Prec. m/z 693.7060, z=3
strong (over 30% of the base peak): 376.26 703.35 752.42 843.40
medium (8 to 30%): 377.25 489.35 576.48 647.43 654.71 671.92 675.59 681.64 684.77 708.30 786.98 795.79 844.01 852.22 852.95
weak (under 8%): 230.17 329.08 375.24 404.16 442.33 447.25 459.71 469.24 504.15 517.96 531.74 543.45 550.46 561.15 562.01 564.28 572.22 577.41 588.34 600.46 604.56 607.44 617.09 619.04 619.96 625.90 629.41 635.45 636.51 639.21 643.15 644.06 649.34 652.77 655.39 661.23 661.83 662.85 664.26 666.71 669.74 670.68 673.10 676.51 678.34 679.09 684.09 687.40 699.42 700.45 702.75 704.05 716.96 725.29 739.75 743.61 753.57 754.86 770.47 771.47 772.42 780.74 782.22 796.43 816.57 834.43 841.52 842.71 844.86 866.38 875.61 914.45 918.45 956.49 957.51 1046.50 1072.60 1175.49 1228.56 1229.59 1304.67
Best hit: (+229.16)-M(+15.99)TETPIQEEQASIK(+229.16)
Confidence: 0.99
Theoretical neutral mass: 2078.0971 Da
Cleavages seen: 9 of 13
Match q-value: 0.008
Source protein: Ran-binding protein 10 (RANBP10, Q6VN20)
Location: 280-293
Neutral mass: 2078.096 Da
Assigned peaks:
  376.26 y1
  489.35 y2
  576.48 y3
  577.41 y3 13C
  588.34 b8^2+
  647.43 y4
  652.77 b9^2+
  708.30 b4
  716.96 b10^2+
  752.42 b11^2+
  786.98 b12-18^2+
  795.79 b12^2+
  843.40 b13-18^2+
  852.22 y13^2+ or b13^2+
  918.45 b6
  1046.50 b7
  1175.49 b8
  1304.67 b9

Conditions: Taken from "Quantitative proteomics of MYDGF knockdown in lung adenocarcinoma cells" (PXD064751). Species: Homo sapiens. enzyme=trypsin. Acquired on Orbitrap Fusion Lumos with CID. Fragment m/z values are accurate only to about 0.5.